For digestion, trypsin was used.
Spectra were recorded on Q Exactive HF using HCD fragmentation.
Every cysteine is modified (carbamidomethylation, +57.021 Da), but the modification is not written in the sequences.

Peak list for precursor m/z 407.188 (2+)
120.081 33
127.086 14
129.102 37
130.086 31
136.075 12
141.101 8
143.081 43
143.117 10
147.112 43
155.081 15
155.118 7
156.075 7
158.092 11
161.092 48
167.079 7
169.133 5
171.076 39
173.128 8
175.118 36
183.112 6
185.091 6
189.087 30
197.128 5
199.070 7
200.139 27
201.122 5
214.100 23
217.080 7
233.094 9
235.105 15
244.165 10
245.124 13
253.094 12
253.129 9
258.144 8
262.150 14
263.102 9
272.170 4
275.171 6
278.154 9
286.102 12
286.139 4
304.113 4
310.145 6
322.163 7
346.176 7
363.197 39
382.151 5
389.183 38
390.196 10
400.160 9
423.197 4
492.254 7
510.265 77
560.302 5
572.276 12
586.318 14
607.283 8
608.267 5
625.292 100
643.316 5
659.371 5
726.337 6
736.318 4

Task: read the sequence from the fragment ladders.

The precursor is at m/z 407.188, its charge is 2+, and its neutral mass is 812.361 Da.

y ladder from the C-terminus, baseline water + proton = 19.018:
y1 175.118: +156.100 = R
y2 262.150: +87.032 = S
y3 363.197: +101.047 = T
y4 510.265: +147.068 = F
y5 625.292: +115.027 = D
y6 726.337: +101.045 = T
What is left from the last y ion to MH+: 87.03 = S

Reading from the N-terminal end, the b series starts at a proton (1.007):
b2 189.087: +188.080 = a gap, perhaps G + M, or S + T
b3 304.113: +115.026 = D

The peptide in the match is STDFTSR, at 812.366 Da by calculation.

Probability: 99%
Interpreted peaks: y1 = 175.118, y2 = 262.150, y3 = 363.197, y4 = 510.265, y5 = 625.292, y6 = 726.337, b2 = 189.087, b3 = 304.113, y1-17 = 158.092, y2-17 = 245.124, y4-18 = 492.254, y5-18 = 607.283, y5-17 = 608.267, b2-18 = 171.076, b3-18 = 286.102, a2 = 161.092, int TD-18 = 199.070, int TD = 217.080, int DF-28 = 235.105, int DF = 263.102, immonium F = 120.081